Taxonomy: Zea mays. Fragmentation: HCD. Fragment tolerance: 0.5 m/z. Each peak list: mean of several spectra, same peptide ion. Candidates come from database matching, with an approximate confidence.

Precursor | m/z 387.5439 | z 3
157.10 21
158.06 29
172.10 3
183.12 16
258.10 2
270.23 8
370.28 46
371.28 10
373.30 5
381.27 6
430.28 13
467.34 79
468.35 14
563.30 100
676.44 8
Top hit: RLGASLDWSR [90%]
PTMs: none
Formula: C50H81N17O15
Calculated monoisotopic mass: 1159.6098 Da
Matched intensity: 91%
Cleavages seen: 3 of 9
Order not fixed by the main ion series: R1-L2, G3-S5, D7-R10
Matched peaks: 563.30 (y4) | 467.34 (b5-H2O) | 370.28 (a4) | 158.06 (y1-NH3) | 157.10 (y1-H2O) | 468.35 (b5-H2O iso1) | 430.28 (y3-H2O) | 270.23 (b2) | 676.44 (y5) | 381.27 (b4-NH3) | 373.30 (y6-H2O^2)